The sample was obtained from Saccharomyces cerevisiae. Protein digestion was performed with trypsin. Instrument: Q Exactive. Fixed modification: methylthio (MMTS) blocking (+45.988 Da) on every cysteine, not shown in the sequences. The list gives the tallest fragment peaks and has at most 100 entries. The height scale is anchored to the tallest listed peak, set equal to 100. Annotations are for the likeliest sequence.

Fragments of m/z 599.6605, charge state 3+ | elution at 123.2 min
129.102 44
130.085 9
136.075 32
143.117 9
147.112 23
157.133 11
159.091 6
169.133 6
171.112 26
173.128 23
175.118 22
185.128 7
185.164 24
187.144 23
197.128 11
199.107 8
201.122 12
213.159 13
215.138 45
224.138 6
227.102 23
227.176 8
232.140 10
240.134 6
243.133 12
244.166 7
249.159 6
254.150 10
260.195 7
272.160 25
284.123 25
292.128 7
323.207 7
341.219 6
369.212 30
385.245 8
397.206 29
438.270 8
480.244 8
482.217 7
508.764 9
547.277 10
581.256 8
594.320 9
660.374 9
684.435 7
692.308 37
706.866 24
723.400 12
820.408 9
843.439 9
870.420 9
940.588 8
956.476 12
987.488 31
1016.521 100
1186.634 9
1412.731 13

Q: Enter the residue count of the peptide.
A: 17 residues.

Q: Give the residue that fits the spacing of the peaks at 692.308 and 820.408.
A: A gap of 128.100 fits lysine (K), residue mass 128.095.

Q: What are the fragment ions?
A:
147.112	y1+ +K
260.195	y2+ +I
692.308	y6+
820.408	y7+ +K
1016.521	y9+ +PV
508.764	y9++
1186.634	y11+ +GL
1412.731	y13+ +PE
706.866	y13++
171.112	b2+ +LG
385.245	b4+ +IT
129.102	y1-H2O+
130.085	y1-NH3+
143.117	a2+
254.150	int. GIT-H2O
272.160	int. GIT
284.123	int. PEG
369.212	int. GITP
397.206	int. PEGL

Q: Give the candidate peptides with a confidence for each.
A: LGITPEGLPVKGPECIK, probability 95%

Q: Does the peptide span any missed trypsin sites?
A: 1 found, after K11.

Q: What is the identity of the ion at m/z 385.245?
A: The annotation at m/z 385.245 is b4+, which stands for the first 4 residues (LGIT), charge 1+.

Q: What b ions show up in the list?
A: b2 and b4.

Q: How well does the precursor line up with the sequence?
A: The computed m/z is 599.6598; the error is therefore +1.1 ppm.